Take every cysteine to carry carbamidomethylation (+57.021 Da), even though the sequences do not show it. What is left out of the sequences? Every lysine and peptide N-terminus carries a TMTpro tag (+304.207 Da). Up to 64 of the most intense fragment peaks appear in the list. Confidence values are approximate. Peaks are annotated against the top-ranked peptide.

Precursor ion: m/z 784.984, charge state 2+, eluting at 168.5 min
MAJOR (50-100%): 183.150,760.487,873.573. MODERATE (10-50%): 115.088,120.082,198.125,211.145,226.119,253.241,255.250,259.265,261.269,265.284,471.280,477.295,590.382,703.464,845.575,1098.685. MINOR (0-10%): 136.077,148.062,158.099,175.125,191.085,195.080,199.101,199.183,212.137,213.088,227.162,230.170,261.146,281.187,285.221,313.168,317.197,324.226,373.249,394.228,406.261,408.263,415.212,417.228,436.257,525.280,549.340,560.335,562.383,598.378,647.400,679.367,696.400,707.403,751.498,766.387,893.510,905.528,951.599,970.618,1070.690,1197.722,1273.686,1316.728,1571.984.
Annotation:
y1	148.062
y2	261.146
internal-PLL	324.226
b1	406.261
internal-LPQP	436.257
y4	471.280
b2	477.295
internal-PQPLL	549.340
a3	562.383
b3	590.382
y6-NH3	679.367
y6	696.400
b4	703.464
b5	760.487
a6	845.575
b6	873.573
b7	970.618
a8	1070.690
b8	1098.685
Top hit: TAILGLPQPLLE
Confidence in the match: secure
PTMs: only the fixed ones; Calculated monoisotopic mass: 1567.9510 Da; Explained intensity: 43%; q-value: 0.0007; Precursor neutral mass: 1567.953 Da; Order not fixed by the main ion series: P9-L10

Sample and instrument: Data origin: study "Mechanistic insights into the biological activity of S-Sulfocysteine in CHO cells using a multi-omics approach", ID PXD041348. The sample is from Cricetulus griseus. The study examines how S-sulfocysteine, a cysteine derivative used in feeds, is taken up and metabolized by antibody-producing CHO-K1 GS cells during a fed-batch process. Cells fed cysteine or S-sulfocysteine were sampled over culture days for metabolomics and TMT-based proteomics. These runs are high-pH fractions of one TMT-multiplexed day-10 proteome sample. Enzyme: trypsin. Tandem mass spectra were obtained on timsTOF Pro.